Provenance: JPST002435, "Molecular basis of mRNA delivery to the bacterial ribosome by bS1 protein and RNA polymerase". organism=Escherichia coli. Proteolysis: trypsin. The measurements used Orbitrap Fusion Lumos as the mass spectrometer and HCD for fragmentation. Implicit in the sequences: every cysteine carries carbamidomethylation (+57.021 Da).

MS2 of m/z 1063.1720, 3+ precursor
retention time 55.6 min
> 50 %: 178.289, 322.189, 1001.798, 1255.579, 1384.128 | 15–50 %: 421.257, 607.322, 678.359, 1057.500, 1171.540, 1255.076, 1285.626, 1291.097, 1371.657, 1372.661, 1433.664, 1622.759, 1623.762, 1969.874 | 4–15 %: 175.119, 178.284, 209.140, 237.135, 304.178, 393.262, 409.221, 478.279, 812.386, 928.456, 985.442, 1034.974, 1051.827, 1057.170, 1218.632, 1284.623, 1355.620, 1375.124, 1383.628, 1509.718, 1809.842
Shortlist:
* ALHVGEAPNMVVCWGGHSIN(+0.98)ENEYLYAR, fair
Observed mass: 3186.494 Da
Peak labels: 175.12 (y1) | 209.14 (internal-HV-CO) | 237.14 (internal-HV) | 304.18 (b3-H2O) | 322.19 (b3) | 393.26 (a4) | 409.22 (y3) | 421.26 (b4) | 478.28 (b5) | 607.32 (b6) | 678.36 (b7) | 812.39 (y14++) | 928.46 (y7) | 985.44 (y16++) | 1001.80 (y26+++) | 1034.97 (y17++) | 1057.17 (prec-H2O+++) | 1057.50 (y8) | 1218.63 (b12) | 1255.58 (y21++) | 1285.63 (y10) | 1291.10 (y22++) | 1355.62 (y23++) | 1372.66 (y11) | 1375.12 (y24-H2O++) | 1384.13 (y24++) | 1433.66 (y25++) | 1509.72 (y12) | 1623.76 (y14) | 1809.84 (y15) | 1969.87 (y16)